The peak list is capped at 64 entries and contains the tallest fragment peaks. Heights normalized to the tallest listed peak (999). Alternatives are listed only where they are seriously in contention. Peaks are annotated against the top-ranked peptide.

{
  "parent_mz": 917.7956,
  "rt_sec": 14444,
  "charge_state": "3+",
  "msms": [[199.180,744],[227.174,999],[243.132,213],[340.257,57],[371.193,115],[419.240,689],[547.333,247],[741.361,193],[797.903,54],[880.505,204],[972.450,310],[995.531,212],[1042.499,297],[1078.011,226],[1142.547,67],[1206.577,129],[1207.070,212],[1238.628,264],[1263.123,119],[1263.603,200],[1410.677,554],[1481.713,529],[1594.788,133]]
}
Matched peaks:
419.24 → y3 +PFR
547.33 → y4 +K
880.51 → y7 +AYV
995.53 → y8 +D
1238.63 → y10 +GW
1410.68 → y12 +GD
1481.71 → y13 +A
741.36 → y13^2+
1594.79 → y14 +L
797.90 → y14^2+
1042.50 → y18^2+
1078.01 → y19^2+ +A
1206.58 → y21^2+ +EQ
1263.12 → y22^2+ +L
227.17 → b2 +LL
340.26 → b3 +L
199.18 → a2
243.13 → int. LE
371.19 → int. LEQ
1207.07 → y21^2+ isotope
Peptide candidates:
* LLLEQASC(cam)ELLAGDGWDAYVKPFR	99%
Modifications: carbamidomethylation on C8 | Elemental formula: C125H191N31O37S | Theoretical neutral mass: 2750.3738 Da | Precursor error: -3.2 ppm | Explained intensity: 91% | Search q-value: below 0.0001 | Organism: Pseudomonas putida | Precursor neutral mass: 2750.365 Da | Residues the ladder does not order: E4-Q5, S7-L10, G13-D14, G15-W16, A18-V20, P22-R24

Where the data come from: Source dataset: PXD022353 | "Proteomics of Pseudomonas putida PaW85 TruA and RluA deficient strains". Sample source (organism): Pseudomonas putida KT2440. Conditions of this sample: strain: PaW85 (KT2440 isogenic); material: whole cells; genotype: wild type; medium: M9 glucose + casamino acids; time: mid-log phase. The proteins were cleaved with trypsin. Instrument = LTQ Orbitrap XL.